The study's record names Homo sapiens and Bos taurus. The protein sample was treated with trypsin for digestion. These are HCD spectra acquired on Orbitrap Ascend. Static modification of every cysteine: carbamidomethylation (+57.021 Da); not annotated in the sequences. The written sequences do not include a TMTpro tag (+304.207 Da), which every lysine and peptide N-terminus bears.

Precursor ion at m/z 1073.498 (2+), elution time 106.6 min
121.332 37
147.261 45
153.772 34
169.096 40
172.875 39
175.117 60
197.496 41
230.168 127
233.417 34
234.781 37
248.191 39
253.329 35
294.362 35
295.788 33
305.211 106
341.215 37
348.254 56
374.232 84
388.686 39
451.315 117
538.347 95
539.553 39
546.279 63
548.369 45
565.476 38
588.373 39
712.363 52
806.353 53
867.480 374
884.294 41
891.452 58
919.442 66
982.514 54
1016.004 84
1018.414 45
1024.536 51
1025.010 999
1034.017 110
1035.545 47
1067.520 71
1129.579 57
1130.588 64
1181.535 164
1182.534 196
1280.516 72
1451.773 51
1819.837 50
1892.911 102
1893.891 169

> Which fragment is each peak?
305.211  intact tag
451.315  y1
538.347  y2
546.279  b3-H3PO4
806.353  b5-H3PO4
867.480  y5
919.442  b6-H3PO4
982.514  y6
1129.579  y7
1130.588  y7 iso1
1181.535  b8-H3PO4
1182.534  b8-H3PO4 iso1

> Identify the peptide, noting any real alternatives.
1. S[+79.9663]GDEMIFDPTMSK (confidence 99%)

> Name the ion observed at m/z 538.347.
m/z 538.347 is identified as y2, representing the last 2 residues (SK), charge 1+.

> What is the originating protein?
Eukaryotic translation initiation factor 2 subunit 2 (EIF2S2, P20042, Homo sapiens), residues 2 to 14; number of other genes with the same peptide: 1.

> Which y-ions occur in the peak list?
y1, y2, y5, y6 and y7.

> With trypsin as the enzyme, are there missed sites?
No, none.